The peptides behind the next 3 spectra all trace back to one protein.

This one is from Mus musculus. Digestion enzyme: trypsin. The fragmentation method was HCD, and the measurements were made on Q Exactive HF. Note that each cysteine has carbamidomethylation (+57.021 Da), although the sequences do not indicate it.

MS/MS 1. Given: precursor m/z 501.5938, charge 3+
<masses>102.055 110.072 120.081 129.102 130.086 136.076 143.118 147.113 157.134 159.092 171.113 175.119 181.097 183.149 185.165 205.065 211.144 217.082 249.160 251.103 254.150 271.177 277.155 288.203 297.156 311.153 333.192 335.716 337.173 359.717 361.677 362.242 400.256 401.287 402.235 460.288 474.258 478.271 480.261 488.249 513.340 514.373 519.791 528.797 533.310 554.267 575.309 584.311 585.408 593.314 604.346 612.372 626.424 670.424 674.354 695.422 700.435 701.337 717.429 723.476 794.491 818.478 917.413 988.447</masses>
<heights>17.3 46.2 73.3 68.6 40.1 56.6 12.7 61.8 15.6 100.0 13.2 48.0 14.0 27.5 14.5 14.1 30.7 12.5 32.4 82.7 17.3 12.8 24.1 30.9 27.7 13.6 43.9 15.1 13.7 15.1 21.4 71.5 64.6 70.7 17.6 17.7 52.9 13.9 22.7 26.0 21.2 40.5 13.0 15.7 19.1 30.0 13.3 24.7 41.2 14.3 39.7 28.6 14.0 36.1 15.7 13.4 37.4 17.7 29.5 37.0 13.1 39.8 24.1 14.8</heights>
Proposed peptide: M(+15.99)GLETHTLASLWK
ID confidence: 0.99
Marked peaks: 147.113: y1, 333.192: y2, 533.310: y4, 604.346: y5, 717.429: y6, 818.478: y7, 478.271: y8(2+), 528.797: y9(2+), 593.314: y10(2+), 205.065: b2, 129.102: y1-H2O, 130.086: y1-NH3, 519.791: y9-H2O(2+), 584.311: y10-H2O(2+), 254.150: b3-CH4SO, 480.261: prec-CH4SO(3+), 102.055: imm. E, 110.072: imm. H, 159.092: imm. W

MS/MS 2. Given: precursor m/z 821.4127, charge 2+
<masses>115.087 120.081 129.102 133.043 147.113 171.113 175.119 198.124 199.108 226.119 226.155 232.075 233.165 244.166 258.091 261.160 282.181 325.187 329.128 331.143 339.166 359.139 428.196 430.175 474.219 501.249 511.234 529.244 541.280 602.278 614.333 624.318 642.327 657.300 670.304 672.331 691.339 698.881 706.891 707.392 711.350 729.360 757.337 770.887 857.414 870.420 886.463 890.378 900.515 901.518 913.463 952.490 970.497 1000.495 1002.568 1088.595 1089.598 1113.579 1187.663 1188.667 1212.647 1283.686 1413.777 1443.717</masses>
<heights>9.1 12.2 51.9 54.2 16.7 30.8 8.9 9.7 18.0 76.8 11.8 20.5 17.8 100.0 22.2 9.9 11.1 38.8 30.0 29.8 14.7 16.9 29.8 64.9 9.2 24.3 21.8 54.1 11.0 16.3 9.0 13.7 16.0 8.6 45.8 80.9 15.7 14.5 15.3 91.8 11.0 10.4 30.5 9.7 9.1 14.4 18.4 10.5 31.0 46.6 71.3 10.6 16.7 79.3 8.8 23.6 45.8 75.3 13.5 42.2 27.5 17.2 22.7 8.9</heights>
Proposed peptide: TPCAVLSPTIQDDPK
ID confidence: 0.99
Marked peaks: 147.113: y1, 244.166: y2, 474.219: y4, 602.278: y5, 913.463: y8, 1000.495: y9, 1113.579: y10, 1212.647: y11, 1283.686: y12, 1443.717: y13, 770.887: y14(2+), 199.108: b2, 359.139: b3, 430.175: b4, 529.244: b5, 642.327: b6, 729.360: b7, 129.102: y1-H2O, 226.155: y2-H2O, 511.234: b5-H2O, 624.318: b6-H2O, 711.350: b7-H2O, 171.113: a2, 331.143: a3, 501.249: a5, 614.333: a6, 329.128: internal PCA, 428.196: internal PCAV, 541.280: internal PCAVL, 670.304: internal PTIQDD, 133.043: imm. C(cam)

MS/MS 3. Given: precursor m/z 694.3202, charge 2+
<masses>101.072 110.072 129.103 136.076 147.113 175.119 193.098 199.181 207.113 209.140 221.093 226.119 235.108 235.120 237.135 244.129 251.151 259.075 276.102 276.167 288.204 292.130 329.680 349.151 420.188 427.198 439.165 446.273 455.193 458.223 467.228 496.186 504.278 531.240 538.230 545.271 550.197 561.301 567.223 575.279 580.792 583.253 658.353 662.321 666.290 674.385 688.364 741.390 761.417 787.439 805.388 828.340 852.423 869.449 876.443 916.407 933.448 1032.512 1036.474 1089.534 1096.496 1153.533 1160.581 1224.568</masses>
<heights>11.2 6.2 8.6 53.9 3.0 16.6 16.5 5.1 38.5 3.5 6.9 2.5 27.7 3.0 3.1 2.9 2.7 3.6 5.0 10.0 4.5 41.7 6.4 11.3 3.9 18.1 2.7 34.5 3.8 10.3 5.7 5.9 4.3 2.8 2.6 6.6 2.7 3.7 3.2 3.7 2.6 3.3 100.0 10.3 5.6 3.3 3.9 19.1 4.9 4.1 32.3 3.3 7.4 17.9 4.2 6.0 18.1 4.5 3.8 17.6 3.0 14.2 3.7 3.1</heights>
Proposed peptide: YAGYQM(+15.99)PDGTIR
ID confidence: 0.99
Marked peaks: 175.119: y1, 288.204: y2, 446.273: y4, 561.301: y5, 658.353: y6, 329.680: y6(2+), 805.388: y7, 933.448: y8, 467.228: y8(2+), 1153.533: y10, 1224.568: y11, 235.108: b2, 292.130: b3, 455.193: b4, 583.253: b5, 741.390: y7-CH4SO, 869.449: y8-CH4SO, 458.223: y8-H2O(2+), 1032.512: y9-CH4SO, 1089.534: y10-CH4SO, 666.290: b6-CH4SO, 207.113: a2, 427.198: a4, 662.321: prec-CH4SO(2+), 193.098: internal GY-CO, 221.093: internal GY, 276.102: internal QM(+15.99), 349.151: internal GYQ, 420.188: internal AGYQ, 439.165: internal YQM(+15.99), 496.186: internal GYQM(+15.99), 101.072: imm. Q, 136.076: imm. Y

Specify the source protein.
Nitric oxide synthase, inducible (Nos2, P29477).

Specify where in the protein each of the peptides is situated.
TPCAVLSPTIQDDPK (31-45), YAGYQMPDGTIR (261-272), MGLETHTLASLWK (393-405).

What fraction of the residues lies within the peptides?
40 out of 1144 residues (3%).